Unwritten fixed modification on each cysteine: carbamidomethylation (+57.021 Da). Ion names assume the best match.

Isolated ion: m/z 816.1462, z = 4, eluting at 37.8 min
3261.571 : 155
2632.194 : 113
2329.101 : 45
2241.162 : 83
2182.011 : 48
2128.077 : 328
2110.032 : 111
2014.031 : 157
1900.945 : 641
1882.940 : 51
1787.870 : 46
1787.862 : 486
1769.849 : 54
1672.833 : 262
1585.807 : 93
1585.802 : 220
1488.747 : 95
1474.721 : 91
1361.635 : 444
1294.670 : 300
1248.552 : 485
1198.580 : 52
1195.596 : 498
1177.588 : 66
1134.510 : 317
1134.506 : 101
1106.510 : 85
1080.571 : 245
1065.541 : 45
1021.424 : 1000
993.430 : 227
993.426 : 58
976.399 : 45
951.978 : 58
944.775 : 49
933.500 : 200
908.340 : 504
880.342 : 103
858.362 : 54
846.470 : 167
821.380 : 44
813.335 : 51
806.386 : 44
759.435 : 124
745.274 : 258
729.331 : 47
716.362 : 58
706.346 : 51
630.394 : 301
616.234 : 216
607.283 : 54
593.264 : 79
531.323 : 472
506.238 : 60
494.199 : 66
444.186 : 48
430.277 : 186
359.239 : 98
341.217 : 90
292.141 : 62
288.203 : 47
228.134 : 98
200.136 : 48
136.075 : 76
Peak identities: {"imm. Y": 136.075, "IN internal": 228.134, "y2": 288.203, "PGH internal": 292.141, "LIN internal": 341.217, "y3": 359.239, "y4": 430.277, "b4": 444.186, "PGHVD internal": 506.238, "y5": 531.323, "b6": 616.234, "y6": 630.394, "y13²⁺": 716.362, "b7": 745.274, "y7": 759.435, "y8": 846.470, "a8": 880.342, "b8": 908.340, "y9": 933.500, "b26³⁺": 944.775, "a9": 993.430, "b9": 1021.424, "y10": 1080.571, "a10": 1106.510, "b10": 1134.506, "y11-H2O": 1177.588, "y11": 1195.596, "b11": 1248.552, "y12": 1294.670, "b12": 1361.635, "b13": 1474.721, "y14": 1488.747, "y15": 1585.802, "y16": 1672.833, "y17-H2O": 1769.849, "y17": 1787.862, "y18-H2O": 1882.940, "y18": 1900.945, "y19": 2014.031, "y20": 2128.077, "b20": 2182.011, "y21": 2241.162, "b24": 2632.194, "parent": 3261.571}
Proposed peptide: GDRDGDEYLINLIDSPGHVDFSSEVTAALR (0.99)
Mods: none | Mass error: -0.9 ppm | Matched intensity: 87% | Bonds covered: 24 of 29 | Neutral mass: 3260.556 Da

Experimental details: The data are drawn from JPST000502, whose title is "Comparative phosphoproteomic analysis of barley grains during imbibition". Recorded for this sample: organism: Hordeum vulgare; strain: Golden Promise; material: embryo; extract: phosphopeptide enrichment (HAMMOC, titania). Digest: trypsin. Instrument used: TripleTOF 5600.